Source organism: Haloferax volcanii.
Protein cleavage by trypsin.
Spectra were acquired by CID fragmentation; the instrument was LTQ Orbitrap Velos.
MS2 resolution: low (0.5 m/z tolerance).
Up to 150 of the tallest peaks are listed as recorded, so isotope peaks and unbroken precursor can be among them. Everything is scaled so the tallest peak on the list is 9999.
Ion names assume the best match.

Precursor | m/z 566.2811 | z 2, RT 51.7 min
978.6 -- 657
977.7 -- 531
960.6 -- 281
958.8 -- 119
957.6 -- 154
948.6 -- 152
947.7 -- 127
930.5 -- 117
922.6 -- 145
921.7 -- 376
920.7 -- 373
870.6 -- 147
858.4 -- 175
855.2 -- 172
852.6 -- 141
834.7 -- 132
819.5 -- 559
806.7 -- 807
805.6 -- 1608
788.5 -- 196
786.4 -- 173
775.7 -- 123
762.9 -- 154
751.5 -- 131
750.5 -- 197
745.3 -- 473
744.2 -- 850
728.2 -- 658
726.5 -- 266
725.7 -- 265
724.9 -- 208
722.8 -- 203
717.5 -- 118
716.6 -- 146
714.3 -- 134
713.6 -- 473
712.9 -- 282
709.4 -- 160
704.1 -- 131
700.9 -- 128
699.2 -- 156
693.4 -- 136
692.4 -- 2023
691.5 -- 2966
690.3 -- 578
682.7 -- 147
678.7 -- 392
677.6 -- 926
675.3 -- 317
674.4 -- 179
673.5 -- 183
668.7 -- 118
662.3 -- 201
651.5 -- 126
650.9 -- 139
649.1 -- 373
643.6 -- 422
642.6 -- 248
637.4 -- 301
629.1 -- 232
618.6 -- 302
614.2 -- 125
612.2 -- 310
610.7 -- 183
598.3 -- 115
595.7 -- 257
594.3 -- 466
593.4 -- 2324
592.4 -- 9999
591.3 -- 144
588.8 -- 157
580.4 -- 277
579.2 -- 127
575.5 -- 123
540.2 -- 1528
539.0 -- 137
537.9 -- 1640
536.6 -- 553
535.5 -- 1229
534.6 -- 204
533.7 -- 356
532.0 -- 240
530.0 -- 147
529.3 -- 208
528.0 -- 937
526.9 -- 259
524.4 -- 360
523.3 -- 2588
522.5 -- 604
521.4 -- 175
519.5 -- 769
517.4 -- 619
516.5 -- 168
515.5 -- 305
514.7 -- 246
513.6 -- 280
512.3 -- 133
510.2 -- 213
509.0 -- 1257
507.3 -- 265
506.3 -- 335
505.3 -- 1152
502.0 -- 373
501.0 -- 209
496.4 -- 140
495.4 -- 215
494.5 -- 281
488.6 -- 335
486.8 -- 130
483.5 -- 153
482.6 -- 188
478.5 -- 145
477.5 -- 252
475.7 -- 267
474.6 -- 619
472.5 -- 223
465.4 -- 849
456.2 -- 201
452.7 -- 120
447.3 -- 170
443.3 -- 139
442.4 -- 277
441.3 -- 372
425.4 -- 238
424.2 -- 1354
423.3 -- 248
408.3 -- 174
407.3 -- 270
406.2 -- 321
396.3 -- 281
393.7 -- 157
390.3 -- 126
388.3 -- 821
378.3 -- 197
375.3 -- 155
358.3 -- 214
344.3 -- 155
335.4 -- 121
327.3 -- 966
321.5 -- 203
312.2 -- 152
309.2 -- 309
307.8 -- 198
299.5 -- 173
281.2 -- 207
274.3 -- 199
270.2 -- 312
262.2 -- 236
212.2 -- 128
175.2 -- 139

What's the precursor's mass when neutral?
The m/z less the proton mass (1.00728), all multiplied by 2, is 1130.548 Da.

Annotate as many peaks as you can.
309.2 -> b4-H2O; 327.3 -> b4; 388.3 -> y3; 423.3 -> b5-H2O; 424.2 -> b5-NH3; 425.4 -> b5-NH3 isotope; 441.3 -> b5; 517.4 -> y4-H2O; 523.3 -> b6-NH3; 524.4 -> b6-NH3 isotope; 535.5 -> y4; 536.6 -> y4 isotope; 537.9 -> y10++; 540.2 -> b6; 580.4 -> b7-NH3; 592.4 -> y5; 593.4 -> y5 isotope; 691.5 -> y6; 805.6 -> y7; 806.7 -> y7 isotope; 920.7 -> y8; 977.7 -> y9

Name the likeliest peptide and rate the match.
GPGDNVGFNVR
Estimated probability: 99%

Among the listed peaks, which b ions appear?
b4, b5 and b6.

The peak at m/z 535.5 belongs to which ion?
m/z 535.5 is y4: the last 4 residues (FNVR), charge 1+.

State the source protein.
Elongation factor 1-alpha (tuf, A0A6C0USX6), residues 281 to 291 (not unique: other genes encoding it, 1).

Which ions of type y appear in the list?
y3, y4, y5, y6, y7, y8, y9 and y10.